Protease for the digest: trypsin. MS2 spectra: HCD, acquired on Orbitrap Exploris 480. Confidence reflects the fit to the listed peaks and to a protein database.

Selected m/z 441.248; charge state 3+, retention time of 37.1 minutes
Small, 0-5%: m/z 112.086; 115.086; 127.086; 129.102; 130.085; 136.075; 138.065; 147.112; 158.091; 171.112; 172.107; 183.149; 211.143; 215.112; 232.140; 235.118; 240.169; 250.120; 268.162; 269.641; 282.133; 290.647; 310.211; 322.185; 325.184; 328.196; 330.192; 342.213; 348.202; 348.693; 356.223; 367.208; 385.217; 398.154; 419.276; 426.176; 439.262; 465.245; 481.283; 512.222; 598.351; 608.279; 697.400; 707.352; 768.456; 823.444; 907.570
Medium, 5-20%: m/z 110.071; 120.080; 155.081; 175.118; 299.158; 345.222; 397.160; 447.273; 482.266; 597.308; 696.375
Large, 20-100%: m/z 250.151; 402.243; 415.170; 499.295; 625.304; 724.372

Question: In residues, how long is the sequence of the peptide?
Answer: 12 residues.

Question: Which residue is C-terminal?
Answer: That is arginine (R).

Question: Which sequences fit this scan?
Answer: NYHPIVVPGLGR (99%)

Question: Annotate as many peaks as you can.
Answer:
499.295: y5
415.170: b3
250.151: y5(2+)
402.243: y4
724.372: b6
625.304: b5
110.071: imm(H)
397.160: b3-18
155.081: PG internal
175.118: y1
696.375: a6
345.222: y3
482.266: y5-17
597.308: a5
215.112: y2-17
211.143: PI internal
268.162: PGL internal
158.091: y1-17
348.202: HPI internal
232.140: y2
235.118: HP internal
310.211: PIV internal
512.222: b4
136.075: imm(Y)
823.444: b7
608.279: b5-17
707.352: b6-17
385.217: y4-17
183.149: PI-28 internal
250.120: a2
112.086: imm(R-17)
325.184: PGLG internal
171.112: GL internal
127.086: PG-28 internal
328.196: y3-17
907.570: y9